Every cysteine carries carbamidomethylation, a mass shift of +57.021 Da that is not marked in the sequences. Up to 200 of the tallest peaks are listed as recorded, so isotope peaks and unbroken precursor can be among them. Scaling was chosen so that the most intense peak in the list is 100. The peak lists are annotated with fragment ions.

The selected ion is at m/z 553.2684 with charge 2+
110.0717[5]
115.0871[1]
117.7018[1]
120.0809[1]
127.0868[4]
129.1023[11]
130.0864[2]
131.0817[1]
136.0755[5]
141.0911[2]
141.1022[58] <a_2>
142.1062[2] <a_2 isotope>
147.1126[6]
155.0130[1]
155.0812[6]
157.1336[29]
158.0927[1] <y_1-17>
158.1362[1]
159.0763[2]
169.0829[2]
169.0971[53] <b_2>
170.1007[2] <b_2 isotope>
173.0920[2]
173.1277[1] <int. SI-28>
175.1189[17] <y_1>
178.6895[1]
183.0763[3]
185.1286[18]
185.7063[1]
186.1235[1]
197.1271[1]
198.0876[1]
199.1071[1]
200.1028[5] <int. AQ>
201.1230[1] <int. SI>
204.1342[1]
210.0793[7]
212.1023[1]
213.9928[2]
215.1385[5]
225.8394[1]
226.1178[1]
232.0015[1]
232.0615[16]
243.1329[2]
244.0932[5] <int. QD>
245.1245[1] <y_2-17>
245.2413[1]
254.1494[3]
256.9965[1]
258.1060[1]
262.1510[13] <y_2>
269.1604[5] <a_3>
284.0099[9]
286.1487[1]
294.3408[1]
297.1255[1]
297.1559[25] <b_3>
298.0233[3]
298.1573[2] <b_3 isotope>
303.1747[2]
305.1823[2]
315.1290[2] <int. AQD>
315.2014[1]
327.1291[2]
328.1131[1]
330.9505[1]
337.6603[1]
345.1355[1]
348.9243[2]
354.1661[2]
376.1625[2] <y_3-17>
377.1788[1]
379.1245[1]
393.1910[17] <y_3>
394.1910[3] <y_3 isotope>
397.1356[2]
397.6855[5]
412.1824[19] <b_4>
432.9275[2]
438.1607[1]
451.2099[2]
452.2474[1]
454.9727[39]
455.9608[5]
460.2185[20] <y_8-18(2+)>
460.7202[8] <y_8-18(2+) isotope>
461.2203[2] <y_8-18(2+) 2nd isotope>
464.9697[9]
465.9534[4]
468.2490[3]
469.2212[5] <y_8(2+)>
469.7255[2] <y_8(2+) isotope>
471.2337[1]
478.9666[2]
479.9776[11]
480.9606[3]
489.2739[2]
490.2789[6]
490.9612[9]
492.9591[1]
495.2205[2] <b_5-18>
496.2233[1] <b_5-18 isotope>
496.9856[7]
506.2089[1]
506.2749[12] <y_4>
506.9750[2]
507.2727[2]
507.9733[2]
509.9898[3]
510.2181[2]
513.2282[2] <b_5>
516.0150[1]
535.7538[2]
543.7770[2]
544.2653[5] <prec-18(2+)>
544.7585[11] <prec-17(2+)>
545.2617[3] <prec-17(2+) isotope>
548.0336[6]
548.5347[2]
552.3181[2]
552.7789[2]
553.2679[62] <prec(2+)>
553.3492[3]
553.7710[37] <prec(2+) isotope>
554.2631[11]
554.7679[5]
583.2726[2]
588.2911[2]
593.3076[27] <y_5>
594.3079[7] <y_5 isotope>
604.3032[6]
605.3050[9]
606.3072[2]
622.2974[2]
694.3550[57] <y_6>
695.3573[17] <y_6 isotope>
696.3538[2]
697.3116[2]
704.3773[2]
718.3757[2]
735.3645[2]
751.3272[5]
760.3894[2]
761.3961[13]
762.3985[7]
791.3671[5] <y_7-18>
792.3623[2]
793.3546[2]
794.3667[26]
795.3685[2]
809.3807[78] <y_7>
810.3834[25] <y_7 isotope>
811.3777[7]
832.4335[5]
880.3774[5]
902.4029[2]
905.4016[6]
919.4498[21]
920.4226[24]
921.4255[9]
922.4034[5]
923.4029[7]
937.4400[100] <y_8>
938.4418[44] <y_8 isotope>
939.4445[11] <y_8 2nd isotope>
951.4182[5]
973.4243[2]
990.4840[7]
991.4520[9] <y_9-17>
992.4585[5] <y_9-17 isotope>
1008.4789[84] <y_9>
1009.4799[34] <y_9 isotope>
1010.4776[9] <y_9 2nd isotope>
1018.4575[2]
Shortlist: {"PAQDTSIMSR": "99%"}
Modified residues: none | Molecular formula: C44H76N14O17S | Explained intensity: 63%

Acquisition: The sample material stems from Homo sapiens. Peptide fragmentation: HCD.